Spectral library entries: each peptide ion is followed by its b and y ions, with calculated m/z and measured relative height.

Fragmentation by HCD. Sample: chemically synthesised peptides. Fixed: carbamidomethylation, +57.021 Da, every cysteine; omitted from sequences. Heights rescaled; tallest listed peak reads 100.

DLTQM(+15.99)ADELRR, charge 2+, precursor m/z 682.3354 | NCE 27
mz:175.119 ab:27 <y1>
mz:229.118 ab:13 <b2>
mz:330.166 ab:6 <b3>
mz:444.304 ab:9 <y3>
mz:453.727 ab:2 <y7^2+>
mz:458.225 ab:5 <b4>
mz:517.756 ab:4 <y8^2+>
mz:568.280 ab:13 <y9^2+>
mz:573.347 ab:51 <y4>
mz:605.260 ab:4 <b5>
mz:624.822 ab:100 <y10^2+>
mz:676.297 ab:8 <b6>
mz:688.374 ab:4 <y5>
mz:759.411 ab:5 <y6>
mz:791.324 ab:10 <b7>
mz:906.446 ab:2 <y7>
mz:920.367 ab:1 <b8>
mz:1189.552 ab:10 <b10>

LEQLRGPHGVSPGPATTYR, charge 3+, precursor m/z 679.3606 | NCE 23
mz:175.119 ab:3 <y1>
mz:243.134 ab:6 <b2>
mz:354.687 ab:3 <y6^2+>
mz:431.725 ab:34 <y8^2+>
mz:466.259 ab:24 <b8^2+>
mz:475.241 ab:16 <y9^2+>
mz:494.770 ab:25 <b9^2+>
mz:544.304 ab:61 <b10^2+>
mz:553.285 ab:2 <y11^2+>
mz:587.820 ab:100 <b11^2+>
mz:636.346 ab:3 <b12^2+>
mz:640.378 ab:2 <b5>
mz:664.857 ab:12 <b13^2+>
mz:698.852 ab:3 <y14^2+>
mz:708.367 ab:9 <y6>
mz:765.389 ab:9 <y7>
mz:862.442 ab:51 <y8>
mz:897.474 ab:8 <y17^2+>
mz:931.481 ab:5 <b18^2+>
mz:931.511 ab:5 <b8>
mz:949.474 ab:26 <y9>
mz:1048.542 ab:3 <y10>
mz:1087.601 ab:4 <b10>
mz:1105.564 ab:8 <y11>
mz:1174.633 ab:6 <b11>

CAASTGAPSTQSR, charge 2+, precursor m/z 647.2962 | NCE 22
mz:175.119 ab:1 <y1>
mz:232.075 ab:28 <b2>
mz:262.151 ab:4 <y2>
mz:303.112 ab:53 <b3>
mz:390.144 ab:21 <b4>
mz:390.210 ab:3 <y3>
mz:491.192 ab:10 <b5>
mz:491.257 ab:2 <y4>
mz:496.244 ab:1 <y10^2+>
mz:531.762 ab:4 <y11^2+>
mz:548.213 ab:6 <b6>
mz:567.281 ab:1 <y12^2+>
mz:578.289 ab:1 <y5>
mz:619.250 ab:34 <b7>
mz:675.342 ab:100 <y6>
mz:746.379 ab:14 <y7>
mz:803.401 ab:58 <y8>
mz:904.448 ab:34 <y9>
mz:991.480 ab:42 <y10>
mz:1032.442 ab:3 <b11>
mz:1062.517 ab:32 <y11>

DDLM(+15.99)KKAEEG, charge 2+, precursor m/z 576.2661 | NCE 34
mz:205.082 ab:19 <y2>
mz:231.061 ab:61 <b2>
mz:331.179 ab:1 <y6^2+>
mz:334.124 ab:7 <y3>
mz:344.145 ab:53 <b3>
mz:404.697 ab:28 <y7^2+>
mz:405.162 ab:2 <y4>
mz:409.707 ab:6 <b7^2+>
mz:461.239 ab:100 <y8^2+>
mz:474.229 ab:19 <b8^2+>
mz:491.181 ab:16 <b4>
mz:518.753 ab:49 <y9^2+>
mz:533.257 ab:37 <y5>
mz:538.750 ab:25 <b9^2+>
mz:619.276 ab:2 <b5>
mz:661.352 ab:49 <y6>
mz:747.371 ab:6 <b6>
mz:808.387 ab:26 <y7>
mz:818.408 ab:7 <b7>
mz:921.471 ab:5 <y8>
mz:947.450 ab:10 <b8>
mz:1036.498 ab:1 <y9>

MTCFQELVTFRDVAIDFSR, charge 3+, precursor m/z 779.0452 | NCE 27
mz:175.119 ab:9 <y1>
mz:233.095 ab:11 <b2>
mz:393.126 ab:11 <b3>
mz:409.219 ab:15 <y3>
mz:613.320 ab:9 <y10^2+>
mz:663.844 ab:44 <y11^2+>
mz:713.378 ab:20 <y12^2+>
mz:769.920 ab:52 <y13^2+>
mz:834.441 ab:48 <y14^2+>
mz:898.471 ab:75 <y15^2+>
mz:972.005 ab:100 <y16^2+>
mz:1052.020 ab:100 <y17^2+>
mz:1102.544 ab:39 <y18^2+>

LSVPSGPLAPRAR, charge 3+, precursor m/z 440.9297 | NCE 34
mz:175.119 ab:16 <y1>
mz:201.123 ab:14 <b2>
mz:390.746 ab:4 <y7^2+>
mz:419.256 ab:13 <y8^2+>
mz:462.772 ab:31 <y9^2+>
mz:499.310 ab:4 <y4>
mz:511.299 ab:100 <y10^2+>
mz:560.833 ab:8 <y11^2+>
mz:570.347 ab:2 <y5>
mz:604.349 ab:10 <y12^2+>
mz:837.505 ab:2 <y8>
mz:924.537 ab:3 <y9>

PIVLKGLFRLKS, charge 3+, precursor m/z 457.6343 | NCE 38
mz:106.050 ab:9 <y1>
mz:211.144 ab:60 <b2>
mz:234.145 ab:5 <y2>
mz:252.169 ab:1 <y4^2+>
mz:304.710 ab:1 <b6^2+>
mz:310.213 ab:24 <b3>
mz:347.229 ab:1 <y3>
mz:382.245 ab:1 <y6^2+>
mz:410.756 ab:2 <y7^2+>
mz:423.297 ab:3 <b4>
mz:474.803 ab:32 <y8^2+>
mz:503.330 ab:7 <y4>
mz:531.345 ab:11 <y9^2+>
mz:551.392 ab:1 <b5>
mz:580.879 ab:6 <y10^2+>
mz:608.413 ab:1 <b6>
mz:637.421 ab:3 <y11^2+>
mz:650.398 ab:27 <y5>
mz:763.482 ab:12 <y6>
mz:820.504 ab:100 <y7>
mz:948.599 ab:36 <y8>
mz:1061.683 ab:14 <y9>
mz:1160.751 ab:1 <y10>

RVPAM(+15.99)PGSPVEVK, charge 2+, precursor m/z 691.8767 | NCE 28
mz:147.113 ab:57 <y1>
mz:246.181 ab:100 <y2>
mz:256.177 ab:17 <b2>
mz:375.224 ab:21 <y3>
mz:406.708 ab:11 <b8^2+>
mz:424.267 ab:6 <b4>
mz:455.234 ab:3 <b9^2+>
mz:474.292 ab:2 <y4>
mz:504.768 ab:19 <b10^2+>
mz:564.292 ab:2 <y11^2+>
mz:569.290 ab:46 <b11^2+>
mz:571.302 ab:37 <b5>
mz:613.826 ab:1 <y12^2+>
mz:618.824 ab:18 <b12^2+>
mz:658.377 ab:2 <y6>
mz:668.355 ab:2 <b6>
mz:715.398 ab:1 <y7>
mz:725.376 ab:7 <b7>
mz:812.408 ab:61 <b8>
mz:959.487 ab:2 <y9>
mz:1008.530 ab:27 <b10>
mz:1030.524 ab:1 <y10>
mz:1127.577 ab:8 <y11>
mz:1137.572 ab:85 <b11>
mz:1226.645 ab:2 <y12>
mz:1236.641 ab:32 <b12>

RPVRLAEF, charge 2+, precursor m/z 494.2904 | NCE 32
mz:166.086 ab:43 <y1>
mz:254.161 ab:3 <b2>
mz:255.169 ab:18 <b4^2+>
mz:295.129 ab:4 <y2>
mz:311.711 ab:4 <b5^2+>
mz:347.230 ab:9 <b6^2+>
mz:353.230 ab:6 <b3>
mz:366.166 ab:2 <y3>
mz:411.751 ab:58 <b7^2+>
mz:416.240 ab:12 <y7^2+>
mz:635.351 ab:3 <y5>
mz:734.420 ab:8 <y6>
mz:831.472 ab:100 <y7>